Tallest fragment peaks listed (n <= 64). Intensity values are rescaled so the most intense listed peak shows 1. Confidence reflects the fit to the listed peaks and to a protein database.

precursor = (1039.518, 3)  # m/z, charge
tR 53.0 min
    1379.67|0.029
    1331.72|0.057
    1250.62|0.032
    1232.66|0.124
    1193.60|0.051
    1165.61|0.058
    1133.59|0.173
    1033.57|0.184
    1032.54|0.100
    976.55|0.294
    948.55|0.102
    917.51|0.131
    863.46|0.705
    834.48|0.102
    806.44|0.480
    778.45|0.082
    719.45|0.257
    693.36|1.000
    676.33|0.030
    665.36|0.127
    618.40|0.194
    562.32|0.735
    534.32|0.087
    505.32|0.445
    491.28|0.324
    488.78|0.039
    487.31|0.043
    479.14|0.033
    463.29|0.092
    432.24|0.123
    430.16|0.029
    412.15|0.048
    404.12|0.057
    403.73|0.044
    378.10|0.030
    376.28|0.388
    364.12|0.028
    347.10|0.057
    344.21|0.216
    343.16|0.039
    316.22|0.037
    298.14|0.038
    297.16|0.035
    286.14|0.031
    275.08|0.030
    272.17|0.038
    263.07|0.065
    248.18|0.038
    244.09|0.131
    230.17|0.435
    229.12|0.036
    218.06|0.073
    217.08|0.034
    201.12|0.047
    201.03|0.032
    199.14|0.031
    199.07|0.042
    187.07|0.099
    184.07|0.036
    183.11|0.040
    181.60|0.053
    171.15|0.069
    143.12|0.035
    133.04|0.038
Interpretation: (+229.16)-NFAMIGLGC(+57.02)GEGGEVVVTDM(+15.99)DTIEK(+229.16), probability 75% or (+229.16)-NFAMIGLGC(+57.02)GEGGEITVTDMDTIEK(+229.16), probability 20%
Different peptides fit this precursor.
Peak labels (first sequence): b4 693.36 | b3 562.32 | b6 863.46 | b5 806.44 | y2 505.32 | intact tag 230.17 | y1 376.28 | b2 491.28 | b7 976.55 | y4 719.45 | b1 344.21 | y3 618.40 | b8 1033.57 | y8-CH4SO 1133.59 | y6-CH4SO 917.51 | int. GEG 244.09 | a4 665.36 | y9-CH4SO 1232.66 | y5 834.48 | a7 948.55 | y7-CH4SO 1032.54 | int. GE 187.07 | a2 463.29 | a3 534.32 | a5 778.45 | int. GC(+57.02) 218.06 | int. VV-CO 171.15 | int. DM(+15.99) 263.07 | a9 1165.61 | y10-CH4SO 1331.72 | int. C(+57.02)GE 347.10 | int. GC(+57.02)GE 404.12 | b9 1193.60 | int. VT 201.12 | y2-H2O 487.31 | int. TD-H2O 199.07 | int. VT-H2O 183.11 | int. GGEV 343.16 | immonium C(cam) 133.04 | a1 316.22 | int. EV 229.12 | int. TD 217.08 | int. TDM(+15.99)D 479.14 | b10 1250.62 | int. GEV 286.14 | int. VV 199.14 | int. GC(+57.02)G 275.08 | b4-NH3 676.33 | int. DM(+15.99)D 378.10 | b11 1379.67 | int. TDM(+15.99) 364.12

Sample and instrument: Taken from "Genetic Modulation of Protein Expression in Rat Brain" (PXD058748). The sample was sourced from Rattus norvegicus. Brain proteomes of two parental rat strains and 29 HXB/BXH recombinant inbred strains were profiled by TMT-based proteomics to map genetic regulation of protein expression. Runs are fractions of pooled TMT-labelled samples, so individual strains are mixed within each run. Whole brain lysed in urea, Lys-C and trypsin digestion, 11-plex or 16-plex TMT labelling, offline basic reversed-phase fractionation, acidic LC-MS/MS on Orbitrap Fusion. Experimental condition: material: whole brain. Proteins were digested with trypsin. How were the spectra acquired? On Orbitrap Fusion, using HCD.